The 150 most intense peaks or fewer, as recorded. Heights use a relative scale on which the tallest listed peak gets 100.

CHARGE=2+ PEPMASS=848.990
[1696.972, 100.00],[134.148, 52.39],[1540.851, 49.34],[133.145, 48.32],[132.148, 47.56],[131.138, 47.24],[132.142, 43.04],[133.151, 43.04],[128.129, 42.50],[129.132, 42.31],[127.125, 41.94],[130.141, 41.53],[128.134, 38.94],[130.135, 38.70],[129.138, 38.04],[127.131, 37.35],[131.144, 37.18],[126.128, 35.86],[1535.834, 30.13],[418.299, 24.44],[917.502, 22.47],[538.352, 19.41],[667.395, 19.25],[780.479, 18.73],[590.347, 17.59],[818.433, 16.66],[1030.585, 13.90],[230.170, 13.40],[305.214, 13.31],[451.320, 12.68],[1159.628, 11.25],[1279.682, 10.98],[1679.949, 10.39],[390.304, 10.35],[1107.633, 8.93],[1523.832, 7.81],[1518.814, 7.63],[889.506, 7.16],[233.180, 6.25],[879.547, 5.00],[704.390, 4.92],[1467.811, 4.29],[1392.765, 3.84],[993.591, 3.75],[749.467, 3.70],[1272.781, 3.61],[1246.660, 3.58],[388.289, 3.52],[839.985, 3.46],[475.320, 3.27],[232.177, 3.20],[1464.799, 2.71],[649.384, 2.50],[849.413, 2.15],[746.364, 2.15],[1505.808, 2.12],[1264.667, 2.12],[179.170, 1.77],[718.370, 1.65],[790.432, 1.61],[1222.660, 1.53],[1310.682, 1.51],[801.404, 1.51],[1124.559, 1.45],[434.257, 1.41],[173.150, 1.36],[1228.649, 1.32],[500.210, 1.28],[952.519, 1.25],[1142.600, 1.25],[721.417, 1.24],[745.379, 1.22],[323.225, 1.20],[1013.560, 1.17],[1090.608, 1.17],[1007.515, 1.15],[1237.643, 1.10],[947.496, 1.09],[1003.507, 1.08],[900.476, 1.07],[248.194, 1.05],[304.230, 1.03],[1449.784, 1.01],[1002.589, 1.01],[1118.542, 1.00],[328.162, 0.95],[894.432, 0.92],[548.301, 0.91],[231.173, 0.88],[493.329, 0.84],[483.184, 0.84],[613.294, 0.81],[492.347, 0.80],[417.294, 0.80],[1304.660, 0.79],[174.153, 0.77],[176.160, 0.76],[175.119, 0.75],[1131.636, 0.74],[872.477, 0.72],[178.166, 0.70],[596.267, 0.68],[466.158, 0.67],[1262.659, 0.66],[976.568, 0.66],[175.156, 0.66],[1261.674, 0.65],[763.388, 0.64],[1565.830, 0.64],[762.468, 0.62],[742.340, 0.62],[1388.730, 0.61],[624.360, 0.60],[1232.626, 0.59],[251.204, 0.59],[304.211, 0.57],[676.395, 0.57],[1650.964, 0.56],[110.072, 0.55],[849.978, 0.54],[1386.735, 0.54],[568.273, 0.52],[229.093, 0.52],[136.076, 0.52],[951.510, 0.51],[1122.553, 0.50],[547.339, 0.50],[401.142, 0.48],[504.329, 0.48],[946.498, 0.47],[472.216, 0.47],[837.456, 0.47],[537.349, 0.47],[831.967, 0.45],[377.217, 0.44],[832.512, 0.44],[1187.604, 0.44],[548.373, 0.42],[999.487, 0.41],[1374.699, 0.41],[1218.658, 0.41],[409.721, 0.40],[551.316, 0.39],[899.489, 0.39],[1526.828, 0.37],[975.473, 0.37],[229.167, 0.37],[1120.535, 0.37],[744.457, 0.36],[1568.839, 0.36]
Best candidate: (tmtpro)-IGDNNVIESK(tmtpro) 99%
PTMs: a TMTpro tag on the N-terminus and a TMTpro tag on K10
Elemental formula: C61[13C]14H127N15[15N]4O24
Intensity explained: 83%
Backbone bonds with an ion: 9 of 9
Source protein: Dynactin subunit 6 (DCTN6, A0A9F2MYR6)
Protein's organism: Python bivittatus
Measured neutral mass: 1695.965 Da
Order not fixed by the main ion series: none
Annotated peaks: 126.128 reporter, 127.125 reporter, 127.131 reporter, 128.129 reporter, 128.134 reporter, 129.132 reporter, 129.138 reporter, 130.135 reporter, 130.141 reporter, 131.138 reporter, 131.144 reporter, 132.142 reporter, 132.148 reporter, 133.145 reporter, 133.151 reporter, 134.148 reporter, 229.093 internal NN, 305.214 whole tag, 328.162 internal NNV, 390.304 a1, 401.142 internal GDNN, 418.299 b1, 451.320 y1, 475.320 b2, 538.352 y2, 590.347 b3, 649.384 y3-H2O, 667.395 y3, 676.395 a4, 704.390 b4, 762.468 y4-H2O, 780.479 y4, 801.404 b5-NH3, 818.433 b5, 839.985 precursor-H2O++, 879.547 y5, 889.506 a6, 899.489 b6-H2O, 900.476 b6-NH3, 917.502 b6, 976.568 y6-NH3, 993.591 y6, 1002.589 a7, 1013.560 b7-NH3, 1030.585 b7, 1090.608 y7-NH3, 1107.633 y7, 1131.636 a8, 1142.600 b8-NH3, 1159.628 b8, 1218.658 a9, 1222.660 y8, 1228.649 b9-H2O, 1246.660 b9, 1261.674 y9-H2O, 1262.659 y9-NH3, 1279.682 y9, 1696.972 precursor

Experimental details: Sample from Python bivittatus. Sample details: material: heart ventricle tissue; mixed: pooled feeding timepoints (TMT multiplex). Digest: trypsin. Data acquired on Q Exactive HF-X. The peak lists were processed by MaxQuant, which moves fragments of known charge to their 1+ m/z.